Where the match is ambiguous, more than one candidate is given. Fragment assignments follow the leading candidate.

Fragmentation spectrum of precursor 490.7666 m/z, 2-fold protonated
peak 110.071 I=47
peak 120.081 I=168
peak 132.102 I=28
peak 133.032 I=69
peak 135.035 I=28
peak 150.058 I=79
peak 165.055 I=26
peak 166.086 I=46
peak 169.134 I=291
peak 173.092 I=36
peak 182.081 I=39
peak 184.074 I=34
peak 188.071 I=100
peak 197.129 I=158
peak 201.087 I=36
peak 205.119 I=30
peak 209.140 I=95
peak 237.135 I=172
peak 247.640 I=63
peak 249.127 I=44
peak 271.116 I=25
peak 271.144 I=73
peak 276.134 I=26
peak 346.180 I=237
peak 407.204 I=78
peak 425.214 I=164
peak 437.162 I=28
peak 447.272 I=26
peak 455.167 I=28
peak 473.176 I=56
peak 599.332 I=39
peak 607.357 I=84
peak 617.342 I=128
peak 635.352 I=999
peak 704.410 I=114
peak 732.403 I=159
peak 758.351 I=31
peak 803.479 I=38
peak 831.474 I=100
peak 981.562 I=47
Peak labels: y1 150.058, y2 249.127, y3 346.180, b2 237.135, b4 425.214, b6 635.352, b7 732.403, b8 831.474, b4-H2O 407.204, b6-H2O 617.342, a2 209.140, a6 607.357, a7 704.410, a8 803.479, internal PV-CO 169.134, internal PV 197.129, imm. H 110.071
Proposed sequence: HVSTPLPVM (prob. 99%)
Monoisotopic mass: 979.5161 Da
Share of listed intensity explained: 73%
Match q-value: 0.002
Protein's organism: Homo sapiens
Observed mass: 979.519 Da
Order taken from the database: H1-V2, S3-T4, P5-L6

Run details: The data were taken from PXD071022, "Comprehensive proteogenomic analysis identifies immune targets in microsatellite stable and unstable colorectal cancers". Source organism: Homo sapiens. Recorded for this sample: material: primary tumor tissue (sigmoid colon); clinical group: colon adenocarcinoma; extract: HLA class I peptides (W6/32 immunoprecipitation). These peptides were analyzed without prior protease digestion. Spectra were acquired on Orbitrap Ascend.